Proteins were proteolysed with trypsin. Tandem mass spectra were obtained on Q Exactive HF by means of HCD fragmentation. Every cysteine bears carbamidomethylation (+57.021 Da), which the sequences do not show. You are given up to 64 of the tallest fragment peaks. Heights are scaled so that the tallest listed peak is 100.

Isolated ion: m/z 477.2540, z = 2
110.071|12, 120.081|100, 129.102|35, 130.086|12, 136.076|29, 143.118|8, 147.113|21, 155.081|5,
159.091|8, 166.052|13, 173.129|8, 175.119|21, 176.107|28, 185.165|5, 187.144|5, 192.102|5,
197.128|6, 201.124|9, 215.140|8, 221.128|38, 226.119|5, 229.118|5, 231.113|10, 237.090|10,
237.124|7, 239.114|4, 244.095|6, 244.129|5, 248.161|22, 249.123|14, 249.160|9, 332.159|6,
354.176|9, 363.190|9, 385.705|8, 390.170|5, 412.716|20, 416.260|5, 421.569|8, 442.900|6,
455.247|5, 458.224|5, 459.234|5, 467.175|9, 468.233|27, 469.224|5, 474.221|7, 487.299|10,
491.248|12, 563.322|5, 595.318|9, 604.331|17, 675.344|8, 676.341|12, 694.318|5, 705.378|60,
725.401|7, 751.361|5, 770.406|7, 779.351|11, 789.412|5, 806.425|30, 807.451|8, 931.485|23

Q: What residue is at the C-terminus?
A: Lysine, written K.

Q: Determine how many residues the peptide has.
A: Length: 8 residues.

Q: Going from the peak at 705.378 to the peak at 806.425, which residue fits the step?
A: The gap is 101.047, which matches threonine (T), residue mass 101.048.

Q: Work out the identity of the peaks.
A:
mz,ion
147.113,y1+
248.161,y2+
363.190,y3+
491.248,y4+
604.331,y5+
705.378,y6+
806.425,y7+
249.123,b2+
129.102,y1-H2O+
130.086,y1-NH3+
474.221,y4-NH3+
237.124,y4-H2O++
231.113,b2-H2O+
332.159,b3-H2O+
221.128,a2+
187.144,TL-CO internal
197.128,TL-H2O internal
215.140,TL internal
244.095,QD internal
458.224,TLQD internal
120.081,imm(F)

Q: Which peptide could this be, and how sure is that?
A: FTTLQDTK [fairly high]

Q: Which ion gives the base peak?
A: At m/z 120.081 the ion is imm(F), which denotes the immonium ion of phenylalanine.

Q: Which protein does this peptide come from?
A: Uricase (uox, A0A8D2ZJ70), residues 201 to 208; number of other genes with the same peptide: 2.